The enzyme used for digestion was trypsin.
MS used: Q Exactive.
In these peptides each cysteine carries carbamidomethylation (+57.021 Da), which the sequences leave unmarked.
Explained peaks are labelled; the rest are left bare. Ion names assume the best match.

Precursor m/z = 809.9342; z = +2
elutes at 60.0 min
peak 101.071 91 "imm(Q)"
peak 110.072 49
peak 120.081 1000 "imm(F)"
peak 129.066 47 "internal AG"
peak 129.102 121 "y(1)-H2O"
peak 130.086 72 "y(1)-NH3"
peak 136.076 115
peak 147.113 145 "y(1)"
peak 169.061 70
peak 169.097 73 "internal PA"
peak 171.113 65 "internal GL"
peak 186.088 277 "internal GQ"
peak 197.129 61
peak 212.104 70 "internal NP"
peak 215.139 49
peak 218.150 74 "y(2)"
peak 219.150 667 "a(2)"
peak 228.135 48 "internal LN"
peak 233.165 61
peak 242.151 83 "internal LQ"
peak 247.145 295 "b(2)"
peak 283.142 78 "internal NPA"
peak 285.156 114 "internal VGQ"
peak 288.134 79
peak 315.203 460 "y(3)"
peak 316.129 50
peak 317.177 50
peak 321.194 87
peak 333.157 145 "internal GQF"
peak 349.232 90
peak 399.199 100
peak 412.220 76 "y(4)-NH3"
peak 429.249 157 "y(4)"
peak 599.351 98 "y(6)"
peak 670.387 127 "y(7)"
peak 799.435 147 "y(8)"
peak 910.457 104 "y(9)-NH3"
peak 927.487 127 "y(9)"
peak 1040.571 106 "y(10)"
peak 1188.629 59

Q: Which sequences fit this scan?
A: FVGQFLQEAGLNPAK
Conf.: confident, 99%

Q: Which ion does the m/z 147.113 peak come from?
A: Peak at m/z 147.113, assigned y(1): the last residue (K), charge 1+.

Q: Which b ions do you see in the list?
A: b2.

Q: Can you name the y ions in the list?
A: y1, y2, y3, y4, y6, y7, y8, y9 and y10.

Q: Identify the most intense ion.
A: The signal at m/z 120.081 is annotated imm(F): the immonium ion of phenylalanine.